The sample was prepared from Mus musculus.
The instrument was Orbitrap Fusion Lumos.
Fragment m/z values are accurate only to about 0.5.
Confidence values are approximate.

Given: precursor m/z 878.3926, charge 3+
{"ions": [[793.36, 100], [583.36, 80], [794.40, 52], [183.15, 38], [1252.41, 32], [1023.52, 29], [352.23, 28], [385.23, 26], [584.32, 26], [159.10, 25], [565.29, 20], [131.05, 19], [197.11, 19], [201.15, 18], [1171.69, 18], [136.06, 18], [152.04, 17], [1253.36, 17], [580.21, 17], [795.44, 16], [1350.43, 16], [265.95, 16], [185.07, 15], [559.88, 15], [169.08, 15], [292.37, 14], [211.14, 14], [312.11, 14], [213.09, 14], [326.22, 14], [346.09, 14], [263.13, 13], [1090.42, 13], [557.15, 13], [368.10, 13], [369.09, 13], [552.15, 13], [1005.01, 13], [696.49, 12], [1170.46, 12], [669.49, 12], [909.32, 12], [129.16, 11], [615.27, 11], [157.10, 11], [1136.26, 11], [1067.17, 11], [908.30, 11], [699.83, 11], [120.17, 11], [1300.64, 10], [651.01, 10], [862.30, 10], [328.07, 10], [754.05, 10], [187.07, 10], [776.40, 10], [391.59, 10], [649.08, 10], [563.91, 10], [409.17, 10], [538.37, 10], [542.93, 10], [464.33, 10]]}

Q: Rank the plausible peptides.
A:
#1 TIHLDS[Phospho]EEDDDLFDDPLPTPLR - 0.98

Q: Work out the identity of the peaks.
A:
ion	m/z
F immonium	120.17
y1-H2O	157.10
a2	187.07
b2-H2O	197.11
y5²⁺	292.37
b3	352.23
y3	385.23
y5-H2O	565.29
b5	580.21
y5	583.36
y5 M+1	584.32
y6	696.49
y12²⁺	699.83
y7-NH3	776.40
y7	793.36
y7 M+1	794.40
y9	1023.52
y10	1170.46
b11-H3PO4	1252.41
b11-H3PO4 M+1	1253.36
b11	1350.43

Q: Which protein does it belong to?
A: Protein artemis (Dclre1c, Q8K4J0), residues 380 to 401.

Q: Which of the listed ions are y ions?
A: y3, y5, y6, y7, y9, y10 and y12.

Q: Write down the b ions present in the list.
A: b3, b5 and b11.